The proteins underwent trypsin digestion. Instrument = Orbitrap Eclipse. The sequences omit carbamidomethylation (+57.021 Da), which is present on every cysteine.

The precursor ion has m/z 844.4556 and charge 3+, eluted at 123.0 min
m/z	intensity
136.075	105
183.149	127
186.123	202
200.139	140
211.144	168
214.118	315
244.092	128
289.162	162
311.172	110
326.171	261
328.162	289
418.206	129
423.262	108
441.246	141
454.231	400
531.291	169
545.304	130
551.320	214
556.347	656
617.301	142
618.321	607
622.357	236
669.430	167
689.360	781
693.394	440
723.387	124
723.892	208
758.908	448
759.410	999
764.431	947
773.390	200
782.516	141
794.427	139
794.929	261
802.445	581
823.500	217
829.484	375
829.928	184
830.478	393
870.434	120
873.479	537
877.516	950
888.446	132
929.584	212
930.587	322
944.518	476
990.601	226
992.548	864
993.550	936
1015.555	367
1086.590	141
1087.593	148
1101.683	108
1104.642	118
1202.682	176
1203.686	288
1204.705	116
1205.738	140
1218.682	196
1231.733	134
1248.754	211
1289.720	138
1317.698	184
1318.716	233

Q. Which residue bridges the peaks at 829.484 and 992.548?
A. The difference is 163.064, which corresponds to tyrosine (Y), residue mass 163.063.

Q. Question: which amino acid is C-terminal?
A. R, that is, arginine.

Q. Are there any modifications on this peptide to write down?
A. No, none.

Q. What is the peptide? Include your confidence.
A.
* LPPPEPVVYPLDQAAAAIASLENR, secure

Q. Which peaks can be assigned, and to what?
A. {"136.075": "Y immonium", "183.149": "a2", "211.144": "b2", "214.118": "internal AAA", "289.162": "y2", "326.171": "internal EPV", "418.206": "y3", "454.231": "internal PLDQ", "531.291": "y4", "618.321": "y5", "689.360": "y6", "802.445": "y7", "829.484": "b8", "873.479": "y8", "944.518": "y9", "992.548": "b9", "993.550": "b9 iso1", "1015.555": "y10", "1086.590": "y11", "1087.593": "y11 iso1", "1202.682": "b11", "1289.720": "a12", "1317.698": "b12"}